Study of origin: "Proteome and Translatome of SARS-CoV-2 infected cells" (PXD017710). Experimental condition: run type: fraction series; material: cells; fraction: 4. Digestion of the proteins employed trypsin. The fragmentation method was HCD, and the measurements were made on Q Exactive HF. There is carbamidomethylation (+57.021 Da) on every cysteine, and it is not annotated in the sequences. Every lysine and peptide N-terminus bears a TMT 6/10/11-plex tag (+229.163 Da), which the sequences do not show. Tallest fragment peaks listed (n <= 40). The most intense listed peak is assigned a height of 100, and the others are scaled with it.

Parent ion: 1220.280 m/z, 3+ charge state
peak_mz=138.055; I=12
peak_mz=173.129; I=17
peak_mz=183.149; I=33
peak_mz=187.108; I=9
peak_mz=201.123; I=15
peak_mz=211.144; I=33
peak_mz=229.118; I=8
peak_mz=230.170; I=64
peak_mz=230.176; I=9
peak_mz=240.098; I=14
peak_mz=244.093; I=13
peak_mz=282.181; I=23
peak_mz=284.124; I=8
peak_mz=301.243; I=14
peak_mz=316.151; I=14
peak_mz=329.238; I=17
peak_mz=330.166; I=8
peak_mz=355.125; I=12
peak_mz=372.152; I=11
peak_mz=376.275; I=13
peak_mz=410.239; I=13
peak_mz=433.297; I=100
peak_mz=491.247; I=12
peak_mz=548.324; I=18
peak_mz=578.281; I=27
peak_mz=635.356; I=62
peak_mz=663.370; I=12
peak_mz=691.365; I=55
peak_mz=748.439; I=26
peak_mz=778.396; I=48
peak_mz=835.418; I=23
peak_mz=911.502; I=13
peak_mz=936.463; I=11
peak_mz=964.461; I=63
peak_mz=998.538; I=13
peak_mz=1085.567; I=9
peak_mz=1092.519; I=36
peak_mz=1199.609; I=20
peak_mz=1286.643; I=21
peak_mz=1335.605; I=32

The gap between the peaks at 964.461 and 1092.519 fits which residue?
A difference of 128.058 is observed; it matches glutamine (Q), residue mass 128.059.

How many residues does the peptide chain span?
31 residues.

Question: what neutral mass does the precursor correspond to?
In daltons, 3657.818, from (m/z − 1.00728) × 3.

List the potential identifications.
TCSLSGEQQDVSIDLTPLAQSGGSSYISDGK
Assignment confidence: high

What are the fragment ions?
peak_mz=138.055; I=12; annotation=unknown
peak_mz=173.129; I=17; annotation=int. SL-CO
peak_mz=183.149; I=33; annotation=int. PL-CO
peak_mz=187.108; I=9; annotation=int. VS
peak_mz=201.123; I=15; annotation=int. SL
peak_mz=211.144; I=33; annotation=int. PL
peak_mz=229.118; I=8; annotation=int. ID
peak_mz=230.170; I=64; annotation=intact tag
peak_mz=230.176; I=9; annotation=unknown
peak_mz=240.098; I=14; annotation=unknown
peak_mz=244.093; I=13; annotation=int. QD
peak_mz=282.181; I=23; annotation=int. PLA
peak_mz=284.124; I=8; annotation=unknown
peak_mz=301.243; I=14; annotation=unknown
peak_mz=316.151; I=14; annotation=int. SID
peak_mz=329.238; I=17; annotation=unknown
peak_mz=330.166; I=8; annotation=int. DLT
peak_mz=355.125; I=12; annotation=unknown
peak_mz=372.152; I=11; annotation=int. QQD
peak_mz=376.275; I=13; annotation=y1
peak_mz=410.239; I=13; annotation=int. PLAQ
peak_mz=433.297; I=100; annotation=y2
peak_mz=491.247; I=12; annotation=b2
peak_mz=548.324; I=18; annotation=y3
peak_mz=578.281; I=27; annotation=b3
peak_mz=635.356; I=62; annotation=y4
peak_mz=663.370; I=12; annotation=a4
peak_mz=691.365; I=55; annotation=b4
peak_mz=748.439; I=26; annotation=y5
peak_mz=778.396; I=48; annotation=b5
peak_mz=835.418; I=23; annotation=b6
peak_mz=911.502; I=13; annotation=y6
peak_mz=936.463; I=11; annotation=a7
peak_mz=964.461; I=63; annotation=b7
peak_mz=998.538; I=13; annotation=y7
peak_mz=1085.567; I=9; annotation=y8
peak_mz=1092.519; I=36; annotation=b8
peak_mz=1199.609; I=20; annotation=y10
peak_mz=1286.643; I=21; annotation=y11
peak_mz=1335.605; I=32; annotation=b10

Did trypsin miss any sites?
No missed cleavages.

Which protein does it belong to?
Cation-independent mannose-6-phosphate receptor (IGF2R, P11717), residues 327 to 357.

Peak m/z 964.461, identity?
The peak at m/z 964.461 is b7: the first 7 residues (TCSLSGE), charge 1+.

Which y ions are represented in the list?
y1, y2, y3, y4, y5, y6, y7, y8, y10 and y11.